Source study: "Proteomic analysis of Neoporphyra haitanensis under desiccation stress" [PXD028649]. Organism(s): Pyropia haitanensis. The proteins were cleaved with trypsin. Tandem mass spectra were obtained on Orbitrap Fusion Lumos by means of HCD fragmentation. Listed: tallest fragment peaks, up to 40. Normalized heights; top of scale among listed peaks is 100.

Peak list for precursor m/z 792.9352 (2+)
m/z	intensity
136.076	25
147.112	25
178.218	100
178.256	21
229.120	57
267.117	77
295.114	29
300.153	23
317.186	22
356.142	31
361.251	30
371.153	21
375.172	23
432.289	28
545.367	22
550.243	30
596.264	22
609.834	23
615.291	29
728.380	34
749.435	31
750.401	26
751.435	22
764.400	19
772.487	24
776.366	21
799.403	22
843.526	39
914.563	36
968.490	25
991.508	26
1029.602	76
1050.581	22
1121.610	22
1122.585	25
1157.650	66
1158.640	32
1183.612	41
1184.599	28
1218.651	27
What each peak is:
147.112	y1 +K
361.251	y3 +TI
432.289	y4 +A
545.367	y5 +L
772.487	y7 +NL
843.526	y8 +A
914.563	y9 +A
1029.602	y10 +D
1157.650	y11 +Q
229.120	b2 +LD
300.153	b3 +A
Possible identities:
1) LDAQQDAANLLATIK (confidence 0.99)
PTMs: none | Theoretical neutral mass: 1583.8519 Da | Precursor error: +2.5 ppm | Backbone bonds with an ion: 11 of 14 | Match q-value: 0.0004 | From protein: Uncharacterized protein (I4F81_000176, A0ACC3BID2) | Location: 26-40